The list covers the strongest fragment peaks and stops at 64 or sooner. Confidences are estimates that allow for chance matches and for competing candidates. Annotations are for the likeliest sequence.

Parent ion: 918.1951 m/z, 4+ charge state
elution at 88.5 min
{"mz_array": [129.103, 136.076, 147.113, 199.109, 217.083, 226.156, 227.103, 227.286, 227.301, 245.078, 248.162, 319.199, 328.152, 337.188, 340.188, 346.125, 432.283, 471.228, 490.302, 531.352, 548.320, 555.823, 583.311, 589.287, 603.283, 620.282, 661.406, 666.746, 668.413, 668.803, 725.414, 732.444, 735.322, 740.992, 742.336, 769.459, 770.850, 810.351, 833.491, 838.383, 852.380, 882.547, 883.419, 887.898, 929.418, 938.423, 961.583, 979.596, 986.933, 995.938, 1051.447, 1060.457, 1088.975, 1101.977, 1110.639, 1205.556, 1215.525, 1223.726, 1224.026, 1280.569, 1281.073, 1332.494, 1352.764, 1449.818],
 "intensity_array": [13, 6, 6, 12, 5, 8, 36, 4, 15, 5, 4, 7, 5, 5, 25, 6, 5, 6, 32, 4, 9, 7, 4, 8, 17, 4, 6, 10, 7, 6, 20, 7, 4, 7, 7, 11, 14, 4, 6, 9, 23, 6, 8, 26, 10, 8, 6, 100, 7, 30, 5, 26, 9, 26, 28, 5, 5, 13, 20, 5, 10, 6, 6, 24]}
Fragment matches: 979.596 y9; 227.103 int(PE); 490.302 y9++; 995.938 b19++; 1110.639 y10; 887.898 b17++; 1101.977 b21-H2O++; 1060.457 b20++; 340.188 int(PEL); 1449.818 y13; 852.380 b16++; 725.414 y13++; 1224.026 b23++; 603.283 b12++; 770.850 b15++; 129.103 y1-H2O; 1223.726 y11; 199.109 int(TP); 769.459 y7; 1281.073 b24++ isotope; 929.418 b18-H2O++; 548.320 int(PLTHV); 226.156 b2; 883.419 b9; 938.423 b18++; 319.199 y3; 740.992 b21+++; 668.413 y6; 986.933 b19-H2O++; 742.336 b14++; 555.823 y10++; 961.583 y9-H2O; 668.803 b13++; 147.113 y1; 346.125 int(TDE); 661.406 int(PLTHVL); 136.076 Imm-Y; 471.228 int(PELM); 882.547 y8; 1352.764 y12; 1215.525 b23-NH3++; 245.078 int(DE); 217.083 int(TD); 328.152 int(ETP); 432.283 y4; 1280.569 b24++; 1205.556 b12; 337.188 b3-H2O; 1051.447 b20-H2O++; 248.162 y2; 583.311 b5; 531.352 y5
Match: KPEEVGAGDQGHMFGYATDETPELMPLTHVLATK (0.55); else KPEDIGAGDQGHMFGYATDETPELMPLTHVLATK (0.45)
Different peptides fit this precursor.

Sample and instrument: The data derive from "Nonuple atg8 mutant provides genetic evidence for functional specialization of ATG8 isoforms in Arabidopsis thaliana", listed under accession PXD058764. The analysed material came from Arabidopsis thaliana. Recorded for this sample: strain: Col-0; material: seedlings, 7-day-old; extract: streptavidin pull-down of biotinylated proteins, on-bead trypsin digest. Digestion: trypsin. Tandem mass spectra were obtained on Orbitrap Exploris 480 by means of HCD fragmentation.